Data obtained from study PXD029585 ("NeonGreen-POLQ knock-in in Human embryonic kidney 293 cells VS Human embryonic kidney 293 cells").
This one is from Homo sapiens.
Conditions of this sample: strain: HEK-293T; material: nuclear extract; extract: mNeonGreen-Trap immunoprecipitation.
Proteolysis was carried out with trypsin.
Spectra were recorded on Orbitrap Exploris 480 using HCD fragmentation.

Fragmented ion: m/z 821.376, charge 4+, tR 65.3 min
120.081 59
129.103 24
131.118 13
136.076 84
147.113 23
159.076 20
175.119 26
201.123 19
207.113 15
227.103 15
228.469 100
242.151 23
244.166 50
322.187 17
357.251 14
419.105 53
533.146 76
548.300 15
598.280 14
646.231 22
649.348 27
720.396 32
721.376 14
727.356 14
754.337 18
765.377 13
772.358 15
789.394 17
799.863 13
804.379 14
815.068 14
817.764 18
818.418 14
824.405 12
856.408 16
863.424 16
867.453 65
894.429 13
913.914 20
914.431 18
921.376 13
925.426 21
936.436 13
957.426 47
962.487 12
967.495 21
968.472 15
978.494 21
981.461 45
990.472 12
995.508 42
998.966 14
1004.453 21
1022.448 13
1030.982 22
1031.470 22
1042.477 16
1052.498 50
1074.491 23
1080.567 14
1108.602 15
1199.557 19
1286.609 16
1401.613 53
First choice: LSPPSSSAASSYSFSDLNSTRGDADM[Oxidation]YDLPK (confidence 90%)
Molecular formula: C139H212N36O54S
Intensity explained: 30%
Backbone bonds with an ion: 11 of 30
Species: Homo sapiens
Precursor neutral mass: 3281.475 Da
Assignments:
136.076 → Imm-Y
120.081 → Imm-F
244.166 → y2
957.426 → y17++
129.103 → y1-H2O
1074.491 → y19++
147.113 → y1
1030.982 → y18++
913.914 → y16++
201.123 → b2
856.408 → y15++
1042.477 → y19-CH4SO++
998.966 → y18-CH4SO++
727.356 → b8
357.251 → y3
799.863 → y14++
1022.448 → y18-NH3++
824.405 → y15-CH4SO++
Probably mixed in: LQDSFASETNLDFR, charge 2, m/z 821.89; its peaks: y1 175.119, b2 242.151, y2 322.187, y7 894.429, y8 981.461, y9 1052.498, y11 1286.609